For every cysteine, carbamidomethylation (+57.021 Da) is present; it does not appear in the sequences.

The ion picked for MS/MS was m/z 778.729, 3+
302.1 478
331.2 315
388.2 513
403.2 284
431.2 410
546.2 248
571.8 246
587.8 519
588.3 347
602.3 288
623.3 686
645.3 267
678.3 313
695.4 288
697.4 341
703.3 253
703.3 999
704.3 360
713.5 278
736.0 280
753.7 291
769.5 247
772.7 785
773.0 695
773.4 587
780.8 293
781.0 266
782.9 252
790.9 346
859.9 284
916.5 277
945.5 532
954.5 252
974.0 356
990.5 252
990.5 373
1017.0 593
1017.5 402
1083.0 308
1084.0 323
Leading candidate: GLMTTIHAYTATQK[+114.0429]TVDGPSK (99%)
Elemental formula: C100H164N28O34S; Bond coverage: 12 of 20
Assigned peaks: 302.1 = b3 | 331.2 = y3 | 388.2 = y4 | 403.2 = b4 | 571.8 = b11-H2O++ | 587.8 = y10++ | 602.3 = y6 | 623.3 = y11++ | 678.3 = y18+++ | 695.4 = b13++ | 703.3 = y7 | 704.3 = y7 isotope | 772.7 = p-H2O+++ | 790.9 = y14++ | 859.9 = y15++ | 916.5 = b16++ or y16++ | 945.5 = y8 | 974.0 = b17++ | 1017.0 = y18++ | 1083.0 = y19++

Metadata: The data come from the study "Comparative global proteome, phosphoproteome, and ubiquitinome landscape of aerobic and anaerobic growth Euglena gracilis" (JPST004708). The sample material stems from Euglena gracilis. The sample: strain: NIES-48; material: cells; treatment: anaerobic (sealed, dark, no shaking, 2 days); medium: nitrogen-free modified Cramer-Myers medium pH 3.5; extract: K-epsilon-GG ubiquitin remnant peptide enrichment; method: timsTOF HT, 60 min gradient, DDA. The peptides result from digestion with trypsin. Fragments were measured at unit resolution, so match them within 0.5 m/z.